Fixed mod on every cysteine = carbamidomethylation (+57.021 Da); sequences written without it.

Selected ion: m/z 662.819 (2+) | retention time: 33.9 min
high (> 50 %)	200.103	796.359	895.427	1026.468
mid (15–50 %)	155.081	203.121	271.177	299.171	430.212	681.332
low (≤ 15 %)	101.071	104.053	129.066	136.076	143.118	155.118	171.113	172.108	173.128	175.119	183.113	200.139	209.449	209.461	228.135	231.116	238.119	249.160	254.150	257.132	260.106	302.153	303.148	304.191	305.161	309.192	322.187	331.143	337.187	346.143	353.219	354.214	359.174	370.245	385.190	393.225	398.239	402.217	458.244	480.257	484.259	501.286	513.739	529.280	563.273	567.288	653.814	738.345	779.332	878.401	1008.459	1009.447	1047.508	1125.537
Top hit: AGAVMVDNSSAFR, 99%
Chemical formula: C55H89N17O19S | Monoisotopic mass: 1323.6241 Da | Bonds covered: 11 of 12 | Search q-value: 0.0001 | Protein's organism: Synechocystis sp. | Stretches of unproven order: A1-G2
Ions assigned: 101.071 [a2], 104.053 [immonium M], 129.066 [b2], 143.118 [internal-AV-CO], 171.113 [internal-AV], 172.108 [a3], 175.119 [y1], 200.103 [b3], 203.121 [internal-VM-CO], 228.135 [internal-GAV], 231.116 [internal-VM], 271.177 [a4], 299.171 [b4], 302.153 [internal-AVM], 305.161 [y2-NH3], 322.187 [y2], 346.143 [internal-MVD], 359.174 [internal-GAVM], 393.225 [y3], 402.217 [a5], 430.212 [b5], 480.257 [y4], 501.286 [a6], 513.739 [y9^2], 529.280 [b6], 563.273 [y10^2], 567.288 [y5], 653.814 [parent-H2O^2], 681.332 [y6], 779.332 [y7-NH3], 796.359 [y7], 878.401 [y8-NH3], 895.427 [y8], 1008.459 [y9-H2O], 1009.447 [y9-NH3], 1026.468 [y9], 1125.537 [y10]

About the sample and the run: Sample organism: Synechocystis sp. PCC 6803 substr. GT-I. Recorded for this sample: strain: PCC 6803 substrain GT-I; material: cells; medium: BG-11; setting: turbidostat photobioreactor, artificial day-night light regime, 7% CO2. The proteins were cleaved with trypsin. Fragmentation: HCD; instrument: Q Exactive HF.